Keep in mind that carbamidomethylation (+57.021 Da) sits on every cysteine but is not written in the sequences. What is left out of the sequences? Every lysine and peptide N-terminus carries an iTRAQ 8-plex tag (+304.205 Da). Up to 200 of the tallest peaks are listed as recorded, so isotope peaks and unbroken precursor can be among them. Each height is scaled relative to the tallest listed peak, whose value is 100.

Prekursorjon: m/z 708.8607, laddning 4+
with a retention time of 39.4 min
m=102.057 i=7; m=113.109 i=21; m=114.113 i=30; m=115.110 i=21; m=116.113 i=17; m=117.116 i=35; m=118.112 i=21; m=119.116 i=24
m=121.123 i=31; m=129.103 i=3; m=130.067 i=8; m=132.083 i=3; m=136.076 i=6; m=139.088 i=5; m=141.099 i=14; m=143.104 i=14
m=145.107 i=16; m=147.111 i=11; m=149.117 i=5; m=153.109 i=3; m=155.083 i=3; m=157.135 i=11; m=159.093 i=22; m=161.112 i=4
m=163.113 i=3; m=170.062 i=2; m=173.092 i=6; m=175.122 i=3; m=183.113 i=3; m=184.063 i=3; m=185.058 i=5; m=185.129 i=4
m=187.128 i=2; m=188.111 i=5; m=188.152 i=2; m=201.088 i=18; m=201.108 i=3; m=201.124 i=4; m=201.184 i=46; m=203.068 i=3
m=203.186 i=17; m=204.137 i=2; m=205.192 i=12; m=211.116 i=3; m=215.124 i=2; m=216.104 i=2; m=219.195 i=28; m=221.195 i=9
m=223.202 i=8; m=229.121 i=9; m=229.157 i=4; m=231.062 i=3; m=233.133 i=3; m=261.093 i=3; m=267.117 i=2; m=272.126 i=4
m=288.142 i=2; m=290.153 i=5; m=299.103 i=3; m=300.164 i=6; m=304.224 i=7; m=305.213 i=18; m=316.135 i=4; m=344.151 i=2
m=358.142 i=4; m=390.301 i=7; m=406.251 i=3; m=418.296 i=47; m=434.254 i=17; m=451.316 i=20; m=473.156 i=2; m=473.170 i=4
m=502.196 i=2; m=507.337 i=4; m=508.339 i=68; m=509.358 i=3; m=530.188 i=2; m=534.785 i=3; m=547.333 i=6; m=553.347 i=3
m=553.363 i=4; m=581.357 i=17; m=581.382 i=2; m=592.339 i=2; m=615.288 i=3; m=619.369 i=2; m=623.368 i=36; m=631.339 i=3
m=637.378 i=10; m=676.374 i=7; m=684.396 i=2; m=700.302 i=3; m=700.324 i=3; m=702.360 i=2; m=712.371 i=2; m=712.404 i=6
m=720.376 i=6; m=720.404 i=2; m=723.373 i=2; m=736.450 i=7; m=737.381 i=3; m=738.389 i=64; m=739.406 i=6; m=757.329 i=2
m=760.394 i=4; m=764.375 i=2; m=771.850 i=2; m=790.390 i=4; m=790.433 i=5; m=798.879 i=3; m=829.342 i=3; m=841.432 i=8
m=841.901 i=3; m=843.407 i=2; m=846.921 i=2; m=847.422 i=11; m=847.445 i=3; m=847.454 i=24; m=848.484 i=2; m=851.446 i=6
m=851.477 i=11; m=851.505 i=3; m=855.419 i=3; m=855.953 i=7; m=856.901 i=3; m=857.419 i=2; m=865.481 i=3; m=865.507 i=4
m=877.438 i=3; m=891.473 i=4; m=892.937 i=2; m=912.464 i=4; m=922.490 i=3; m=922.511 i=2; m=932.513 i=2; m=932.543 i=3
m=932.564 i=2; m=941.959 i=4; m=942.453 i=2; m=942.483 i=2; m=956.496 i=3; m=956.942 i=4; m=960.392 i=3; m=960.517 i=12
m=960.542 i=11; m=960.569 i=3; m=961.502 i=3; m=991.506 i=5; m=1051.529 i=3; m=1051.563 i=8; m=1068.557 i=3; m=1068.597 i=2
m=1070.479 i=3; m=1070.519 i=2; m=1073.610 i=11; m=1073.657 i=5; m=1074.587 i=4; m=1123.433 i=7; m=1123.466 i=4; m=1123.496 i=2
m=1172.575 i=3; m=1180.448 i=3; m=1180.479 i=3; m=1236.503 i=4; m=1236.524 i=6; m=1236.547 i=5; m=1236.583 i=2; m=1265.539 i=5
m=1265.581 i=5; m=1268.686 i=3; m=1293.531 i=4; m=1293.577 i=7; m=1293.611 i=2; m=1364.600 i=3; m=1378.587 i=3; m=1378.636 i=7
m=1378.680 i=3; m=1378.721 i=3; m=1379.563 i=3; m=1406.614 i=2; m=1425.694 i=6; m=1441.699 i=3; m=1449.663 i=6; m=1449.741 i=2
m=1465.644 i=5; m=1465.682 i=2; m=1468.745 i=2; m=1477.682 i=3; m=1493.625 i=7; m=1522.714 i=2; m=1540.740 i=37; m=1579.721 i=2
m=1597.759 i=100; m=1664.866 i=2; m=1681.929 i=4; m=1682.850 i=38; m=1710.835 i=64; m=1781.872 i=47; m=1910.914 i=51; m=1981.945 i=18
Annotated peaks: 451.316 [y1 +K], 508.339 [y2 +G], 623.368 [y3 +D], 738.389 [y4 +D], 851.477 [y5 +I], 922.511 [y6 +A], 1051.563 [y7 +E], 418.296 [b1 +L], 581.357 [b2 +Y], 712.404 [b3 +M], 841.432 [b4 +E], 912.464 [b5 +A], 1068.597 [b6 +R], 534.785 [b6++], 1425.694 [b9 +PME], 1540.740 [b10 +D], 1597.759 [b11 +G], 1710.835 [b12 +L], 1781.872 [b13 +A], 1910.914 [b14 +E], 1981.945 [b15 +A], 991.506 [b15++], 720.376 [y4-H2O], 1522.714 [b10-H2O], 1579.721 [b11-H2O], 790.390 [b11-H2O++], 846.921 [b12-H2O++], 847.422 [b12-NH3++], 390.301 [a1], 553.363 [a2], 684.396 [a3], 1682.850 [a12], 173.092 [int(EA-CO)], 185.129 [int(LA)], 201.088 [int(EA)], 231.062 [int(DD)], 358.142 [int(PME)], 473.170 [int(PMED)], 530.188 [int(PMEDG)], 136.076 [immonium Y], 305.213 [intact tag], 113.109 [reporter], 114.113 [reporter], 115.110 [reporter], 116.113 [reporter], 117.116 [reporter], 118.112 [reporter], 119.116 [reporter]
First choice: LYMEARPMEDGLAEAIDDGK
Posterior probability: 99%
Close rivals: -
Chemical formula: C108[13C]14H198N30[15N]2O40S2
Theoretical neutral mass: 2831.4295 Da
Explained intensity: 54%
Cleavages seen: 17 of 19
Observed mass: 2831.414 Da
Residues whose order the peaks leave open: P7-E9

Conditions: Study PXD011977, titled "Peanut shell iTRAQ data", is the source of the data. The sample material stems from Arachis hypogaea. enzyme=trypsin. Spectrometer: TripleTOF 5600.